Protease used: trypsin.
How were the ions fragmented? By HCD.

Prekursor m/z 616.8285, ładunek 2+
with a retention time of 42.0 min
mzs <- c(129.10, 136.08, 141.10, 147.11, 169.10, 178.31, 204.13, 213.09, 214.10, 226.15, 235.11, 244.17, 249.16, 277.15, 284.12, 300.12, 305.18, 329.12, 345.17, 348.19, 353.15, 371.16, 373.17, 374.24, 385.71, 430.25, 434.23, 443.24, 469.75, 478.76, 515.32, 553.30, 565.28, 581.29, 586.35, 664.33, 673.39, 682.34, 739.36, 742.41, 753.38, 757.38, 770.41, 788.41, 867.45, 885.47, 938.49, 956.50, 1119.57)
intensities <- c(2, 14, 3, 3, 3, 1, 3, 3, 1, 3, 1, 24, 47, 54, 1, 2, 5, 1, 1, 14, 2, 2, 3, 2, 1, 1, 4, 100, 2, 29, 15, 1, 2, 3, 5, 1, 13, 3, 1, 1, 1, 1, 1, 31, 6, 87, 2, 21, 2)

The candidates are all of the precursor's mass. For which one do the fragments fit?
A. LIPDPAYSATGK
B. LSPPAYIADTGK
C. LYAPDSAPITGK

Answer: C (LYAPDSAPITGK).

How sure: 0.99
Fragment annotation: 147.11 [y1], 204.13 [y2], 305.18 [y3], 515.32 [y5], 586.35 [y6], 673.39 [y7], 788.41 [y8], 885.47 [y9], 443.24 [y9(2+)], 956.50 [y10], 478.76 [y10(2+)], 1119.57 [y11], 277.15 [b2], 348.19 [b3], 129.10 [y1-H2O], 770.41 [y8-H2O], 385.71 [y8-H2O(2+)], 867.45 [y9-H2O], 434.23 [y9-H2O(2+)], 938.49 [y10-H2O], 469.75 [y10-H2O(2+)], 249.16 [a2], 141.10 [int AP-CO], 169.10 [int AP], 213.09 [int PD], 235.11 [int YA], 284.12 [int APD], 300.12 [int PDS], 371.16 [int APDS], 581.29 [int PDSAPI], 136.08 [Imm-Y]